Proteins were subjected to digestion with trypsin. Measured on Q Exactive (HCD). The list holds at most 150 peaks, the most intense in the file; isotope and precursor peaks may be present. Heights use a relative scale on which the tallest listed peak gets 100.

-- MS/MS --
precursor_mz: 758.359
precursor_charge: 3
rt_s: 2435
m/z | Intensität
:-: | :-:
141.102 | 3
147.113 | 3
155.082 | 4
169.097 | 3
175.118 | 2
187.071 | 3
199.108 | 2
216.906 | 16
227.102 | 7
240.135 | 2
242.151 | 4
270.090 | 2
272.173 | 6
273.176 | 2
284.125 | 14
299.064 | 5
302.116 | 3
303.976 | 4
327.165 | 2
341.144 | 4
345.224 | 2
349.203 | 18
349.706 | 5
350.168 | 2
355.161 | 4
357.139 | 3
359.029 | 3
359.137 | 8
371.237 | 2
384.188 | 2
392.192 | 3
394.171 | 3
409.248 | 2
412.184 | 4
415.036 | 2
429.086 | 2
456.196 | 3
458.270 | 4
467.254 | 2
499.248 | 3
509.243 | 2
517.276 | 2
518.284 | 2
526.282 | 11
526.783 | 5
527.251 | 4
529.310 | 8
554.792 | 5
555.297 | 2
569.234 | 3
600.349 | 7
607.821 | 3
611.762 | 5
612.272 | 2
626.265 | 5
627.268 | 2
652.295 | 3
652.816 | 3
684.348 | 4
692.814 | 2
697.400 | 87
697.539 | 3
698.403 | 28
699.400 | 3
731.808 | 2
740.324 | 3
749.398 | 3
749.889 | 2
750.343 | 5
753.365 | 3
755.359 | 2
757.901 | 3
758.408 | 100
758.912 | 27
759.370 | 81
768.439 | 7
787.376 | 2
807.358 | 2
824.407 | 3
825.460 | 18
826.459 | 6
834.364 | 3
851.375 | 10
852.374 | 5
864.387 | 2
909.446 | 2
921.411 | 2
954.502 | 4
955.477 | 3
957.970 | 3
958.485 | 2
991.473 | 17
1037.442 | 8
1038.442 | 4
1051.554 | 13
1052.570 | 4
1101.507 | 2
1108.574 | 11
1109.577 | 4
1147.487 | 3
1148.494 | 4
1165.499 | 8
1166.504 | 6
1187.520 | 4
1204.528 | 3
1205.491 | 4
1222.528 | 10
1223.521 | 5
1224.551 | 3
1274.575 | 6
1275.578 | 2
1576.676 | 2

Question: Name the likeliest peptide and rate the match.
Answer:
* GPM[Oxidation]GPP[Oxidation]GPQGEQGPEGAPAASVPR 0.85

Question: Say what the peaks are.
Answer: {"141.102": "int(AP-CO)", "155.082": "b2", "169.097": "int(AP)", "175.118": "y1", "187.071": "int(GE)", "199.108": "int(PE-CO)", "227.102": "int(PE)", "240.135": "int(APA)", "272.173": "y2", "273.176": "y2 M+1", "284.125": "int(GPE)", "302.116": "b3", "327.165": "int(PAAS)", "341.144": "int(GPEG)", "349.203": "y7^2", "349.706": "y7^2 M+1", "355.161": "int(PEGA)", "359.137": "b4", "371.237": "y3", "392.192": "b5-CH4SO", "412.184": "int(PQGE)", "456.196": "b5", "458.270": "y4", "517.276": "y11-H2O^2", "526.282": "y11^2", "526.783": "y11^2 M+1", "529.310": "y5", "554.792": "y12^2", "555.297": "y12^2 M+1", "569.234": "b6", "600.349": "y6", "626.265": "b7", "627.268": "b7 M+1", "697.400": "y7", "698.403": "y7 M+1", "768.439": "y8", "787.376": "b9-CH4SO", "824.407": "y17^2", "825.460": "y9", "826.459": "y9 M+1", "851.375": "b9", "852.374": "b9 M+1", "909.446": "y19^2", "954.502": "y10", "957.970": "y20^2", "1037.442": "b11", "1038.442": "b11 M+1", "1051.554": "y11", "1108.574": "y12", "1109.577": "y12 M+1", "1147.487": "b12-H2O", "1165.499": "b12", "1166.504": "b12 M+1", "1205.491": "b13-NH3", "1222.528": "b13", "1223.521": "b13 M+1", "1576.676": "b17"}

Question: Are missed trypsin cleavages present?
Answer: Missed cleavages: none.

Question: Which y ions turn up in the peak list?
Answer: y1, y2, y3, y4, y5, y6, y7, y8, y9, y10, y11, y12, y17, y19 and y20.